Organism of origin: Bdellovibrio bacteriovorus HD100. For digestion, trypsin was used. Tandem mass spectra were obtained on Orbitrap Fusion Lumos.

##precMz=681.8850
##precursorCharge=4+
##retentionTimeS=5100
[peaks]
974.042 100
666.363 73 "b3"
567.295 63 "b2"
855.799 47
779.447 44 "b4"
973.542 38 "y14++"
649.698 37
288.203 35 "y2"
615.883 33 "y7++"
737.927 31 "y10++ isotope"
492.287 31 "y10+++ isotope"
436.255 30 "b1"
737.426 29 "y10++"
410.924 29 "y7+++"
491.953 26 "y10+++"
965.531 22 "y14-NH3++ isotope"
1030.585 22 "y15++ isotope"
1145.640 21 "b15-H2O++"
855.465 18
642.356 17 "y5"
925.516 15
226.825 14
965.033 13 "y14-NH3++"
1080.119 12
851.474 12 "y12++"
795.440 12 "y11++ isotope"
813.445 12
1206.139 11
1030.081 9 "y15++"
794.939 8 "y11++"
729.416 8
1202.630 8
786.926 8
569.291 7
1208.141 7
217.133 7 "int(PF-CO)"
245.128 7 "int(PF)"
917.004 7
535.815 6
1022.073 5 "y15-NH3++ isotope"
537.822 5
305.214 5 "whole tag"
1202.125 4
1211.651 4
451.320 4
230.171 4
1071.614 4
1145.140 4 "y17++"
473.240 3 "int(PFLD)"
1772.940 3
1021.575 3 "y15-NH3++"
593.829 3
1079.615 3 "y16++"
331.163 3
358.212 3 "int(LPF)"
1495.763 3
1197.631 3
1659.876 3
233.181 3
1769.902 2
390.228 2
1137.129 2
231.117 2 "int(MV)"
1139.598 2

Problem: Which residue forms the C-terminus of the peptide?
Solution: R, that is, arginine.

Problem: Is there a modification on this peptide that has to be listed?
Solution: Yes, the peptide has a TMTpro tag on the N-terminus and a TMTpro tag on K12.

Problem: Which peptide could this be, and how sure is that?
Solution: [TMTpro]-MMVLPFLDAGDK[TMTpro]RPQELR
Reliability: 99%

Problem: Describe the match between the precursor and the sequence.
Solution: Taking 681.8851 as the calculated m/z, the error equals -0.1 ppm.

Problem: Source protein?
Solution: Flagellar assembly protein T C-terminal domain-containing protein (Bd2076, Q6MLD6), residues 49 to 66.

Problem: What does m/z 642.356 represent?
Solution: For m/z 642.356, the assignment is y5: the last 5 residues (PQELR), charge 1+.